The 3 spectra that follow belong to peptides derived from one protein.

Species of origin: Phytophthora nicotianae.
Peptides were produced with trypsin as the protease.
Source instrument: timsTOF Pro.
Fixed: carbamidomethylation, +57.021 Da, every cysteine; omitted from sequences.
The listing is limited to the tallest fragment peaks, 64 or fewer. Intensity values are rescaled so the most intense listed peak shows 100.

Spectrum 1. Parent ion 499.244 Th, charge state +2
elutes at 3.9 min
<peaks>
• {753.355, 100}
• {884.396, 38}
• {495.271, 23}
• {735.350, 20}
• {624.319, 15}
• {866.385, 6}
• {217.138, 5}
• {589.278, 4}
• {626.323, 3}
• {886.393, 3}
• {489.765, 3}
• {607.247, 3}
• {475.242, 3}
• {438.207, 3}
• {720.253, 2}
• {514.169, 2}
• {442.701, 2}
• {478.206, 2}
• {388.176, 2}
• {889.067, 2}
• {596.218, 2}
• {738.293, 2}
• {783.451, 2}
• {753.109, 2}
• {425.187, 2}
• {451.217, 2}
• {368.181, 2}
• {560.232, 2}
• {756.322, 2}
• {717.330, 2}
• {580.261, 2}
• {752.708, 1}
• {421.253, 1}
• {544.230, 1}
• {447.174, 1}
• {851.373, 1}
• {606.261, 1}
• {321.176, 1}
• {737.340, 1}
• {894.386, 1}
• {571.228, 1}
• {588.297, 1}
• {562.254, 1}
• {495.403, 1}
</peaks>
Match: LMEEGGPHK (confidence 0.99)
Assignments: a(2) at 217.138, y(8)²⁺ at 442.701, y(5) at 495.271, y(6) at 624.319, y(7)-H2O at 735.350, y(7) at 753.355, b(8) at 851.373, y(8)-H2O at 866.385, y(8) at 884.396

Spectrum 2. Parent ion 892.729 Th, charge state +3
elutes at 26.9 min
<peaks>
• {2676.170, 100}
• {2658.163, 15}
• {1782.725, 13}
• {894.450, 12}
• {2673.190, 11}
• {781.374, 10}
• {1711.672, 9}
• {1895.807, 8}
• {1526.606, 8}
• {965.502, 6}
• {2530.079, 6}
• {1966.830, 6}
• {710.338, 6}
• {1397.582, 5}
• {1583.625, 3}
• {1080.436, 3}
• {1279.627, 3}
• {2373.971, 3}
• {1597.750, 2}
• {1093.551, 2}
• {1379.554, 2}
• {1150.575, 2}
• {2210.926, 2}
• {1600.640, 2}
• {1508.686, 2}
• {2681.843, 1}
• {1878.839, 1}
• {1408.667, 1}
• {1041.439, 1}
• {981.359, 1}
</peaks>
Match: CDM(ox)TDDKVVSTEEGQALADEYGVK (confidence 0.99)
Assignments: y(6) at 710.338, y(7) at 781.374, y(8) at 894.450, y(9) at 965.502, b(8) at 981.359, b(19)²⁺ at 1041.439, b(9) at 1080.436, y(10) at 1093.551, y(11) at 1150.575, y(12) at 1279.627, b(12)-H2O at 1379.554, b(12) at 1397.582, y(13) at 1408.667, b(13) at 1526.606, b(14) at 1583.625, b(15) at 1711.672, b(16) at 1782.725, b(17) at 1895.807, b(18) at 1966.830, b(20) at 2210.926, b(21) at 2373.971, b(23) at 2530.079, p at 2676.170

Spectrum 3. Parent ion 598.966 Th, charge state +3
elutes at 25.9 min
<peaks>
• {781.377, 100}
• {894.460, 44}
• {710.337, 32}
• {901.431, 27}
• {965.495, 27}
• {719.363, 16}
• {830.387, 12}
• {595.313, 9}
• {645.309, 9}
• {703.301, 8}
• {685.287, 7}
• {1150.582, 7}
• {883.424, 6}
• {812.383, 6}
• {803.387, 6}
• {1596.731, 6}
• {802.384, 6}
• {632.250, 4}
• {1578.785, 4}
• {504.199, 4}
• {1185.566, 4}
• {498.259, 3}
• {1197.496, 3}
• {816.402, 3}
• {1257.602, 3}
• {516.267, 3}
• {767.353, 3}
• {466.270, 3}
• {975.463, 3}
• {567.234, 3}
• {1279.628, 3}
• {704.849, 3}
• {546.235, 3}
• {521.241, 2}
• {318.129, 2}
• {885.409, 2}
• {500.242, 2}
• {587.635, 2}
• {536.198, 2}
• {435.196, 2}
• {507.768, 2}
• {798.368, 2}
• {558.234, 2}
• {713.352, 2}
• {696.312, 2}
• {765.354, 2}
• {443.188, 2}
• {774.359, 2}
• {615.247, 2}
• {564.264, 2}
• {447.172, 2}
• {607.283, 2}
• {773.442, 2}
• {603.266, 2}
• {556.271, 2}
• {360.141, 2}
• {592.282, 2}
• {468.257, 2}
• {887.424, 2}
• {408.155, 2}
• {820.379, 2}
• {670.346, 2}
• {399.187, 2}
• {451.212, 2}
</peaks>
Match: VVSTEEGQALADEYGVK (confidence 0.99)
Assignments: int STE at 318.129, int TEE at 360.141, int STEE at 447.172, y(4) at 466.270, b(5)-H2O at 498.259, b(5) at 516.267, y(5) at 595.313, b(6) at 645.309, y(13)-NH3²⁺ at 696.312, y(6) at 710.337, y(7) at 781.377, b(8)-H2O at 812.383, b(8) at 830.387, b(9)-H2O at 883.424, y(8) at 894.460, b(9) at 901.431, y(9) at 965.495, y(11) at 1150.582, y(12) at 1279.628, y(15) at 1596.731

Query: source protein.
Ras-related protein Rab-1 (AM587_10017679, W2GLB2).

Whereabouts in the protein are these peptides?
CDMTDDKVVSTEEGQALADEYGVK (126-149), VVSTEEGQALADEYGVK (133-149), LMEEGGPHK (176-184).

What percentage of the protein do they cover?
Residues covered: 33; residues in the protein: 202; coverage: 16%.